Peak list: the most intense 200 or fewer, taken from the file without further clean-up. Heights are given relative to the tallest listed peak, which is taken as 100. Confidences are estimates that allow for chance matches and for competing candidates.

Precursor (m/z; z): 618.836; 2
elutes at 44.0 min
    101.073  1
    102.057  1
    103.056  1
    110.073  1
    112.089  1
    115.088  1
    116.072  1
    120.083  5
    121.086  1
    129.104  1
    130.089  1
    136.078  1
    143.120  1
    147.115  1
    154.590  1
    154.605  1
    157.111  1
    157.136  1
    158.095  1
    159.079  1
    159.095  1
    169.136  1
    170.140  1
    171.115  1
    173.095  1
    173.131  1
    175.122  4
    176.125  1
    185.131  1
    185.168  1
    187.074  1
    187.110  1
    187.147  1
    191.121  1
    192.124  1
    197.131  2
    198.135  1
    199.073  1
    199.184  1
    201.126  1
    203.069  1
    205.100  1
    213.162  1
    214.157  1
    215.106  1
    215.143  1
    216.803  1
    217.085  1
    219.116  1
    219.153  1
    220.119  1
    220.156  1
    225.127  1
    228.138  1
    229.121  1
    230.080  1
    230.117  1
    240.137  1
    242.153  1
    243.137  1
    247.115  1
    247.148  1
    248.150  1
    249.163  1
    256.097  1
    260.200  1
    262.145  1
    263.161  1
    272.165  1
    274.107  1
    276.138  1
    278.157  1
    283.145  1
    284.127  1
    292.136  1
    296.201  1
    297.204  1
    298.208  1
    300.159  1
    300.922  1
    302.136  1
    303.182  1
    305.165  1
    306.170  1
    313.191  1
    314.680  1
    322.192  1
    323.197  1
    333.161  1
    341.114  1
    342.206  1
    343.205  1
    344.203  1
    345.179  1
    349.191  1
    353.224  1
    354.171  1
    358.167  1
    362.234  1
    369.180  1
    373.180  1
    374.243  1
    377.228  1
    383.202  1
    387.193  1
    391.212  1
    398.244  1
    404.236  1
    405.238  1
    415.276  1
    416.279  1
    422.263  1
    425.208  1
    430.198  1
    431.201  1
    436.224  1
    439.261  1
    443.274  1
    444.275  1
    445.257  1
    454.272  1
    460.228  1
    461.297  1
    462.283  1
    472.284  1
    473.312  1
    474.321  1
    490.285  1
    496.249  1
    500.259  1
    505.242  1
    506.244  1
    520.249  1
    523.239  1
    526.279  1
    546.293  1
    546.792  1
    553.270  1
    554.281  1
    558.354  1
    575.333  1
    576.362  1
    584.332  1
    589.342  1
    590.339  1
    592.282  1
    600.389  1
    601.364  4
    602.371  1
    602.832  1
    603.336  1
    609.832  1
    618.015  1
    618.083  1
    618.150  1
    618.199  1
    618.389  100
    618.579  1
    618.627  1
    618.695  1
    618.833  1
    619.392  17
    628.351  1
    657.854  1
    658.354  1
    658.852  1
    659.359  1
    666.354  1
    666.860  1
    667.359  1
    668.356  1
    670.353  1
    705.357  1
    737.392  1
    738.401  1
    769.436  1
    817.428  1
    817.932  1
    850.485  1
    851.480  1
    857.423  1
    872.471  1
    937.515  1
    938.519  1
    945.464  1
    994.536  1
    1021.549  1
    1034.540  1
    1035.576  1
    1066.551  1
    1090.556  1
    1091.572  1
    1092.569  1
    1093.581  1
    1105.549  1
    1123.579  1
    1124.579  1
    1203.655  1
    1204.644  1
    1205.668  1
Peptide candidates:
1. LGESIAIGAYDK, probability 0.99
Mods: none
Elemental formula: C55H89N13O19
Intensity explained: 7%
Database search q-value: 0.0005
Precursor neutral mass: 1235.657 Da
Order taken from the database: none
Peaks accounted for:
737.39  y7
553.27  y5
171.12  b2
136.08  Y immonium
129.10  y1-H2O
147.12  y1
666.35  y6
937.52  y9
102.06  E immonium
1123.58  y11
369.18  b4-H2O
130.09  y1-NH3
738.40  y7 M+1
425.21  y3
300.16  b3
850.49  y8
667.36  y6 M+1
387.19  b4
1124.58  y11 M+1
1090.56  b11
938.52  y9 M+1
262.15  y2
496.25  y4
143.12  a2
272.17  a3
1066.55  y10
618.83  precursor++
609.83  precursor-H2O++

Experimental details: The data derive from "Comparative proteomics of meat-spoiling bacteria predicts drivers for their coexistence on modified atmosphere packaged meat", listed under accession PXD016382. For digestion, trypsin was used. Measured on Q Exactive HF-X (HCD).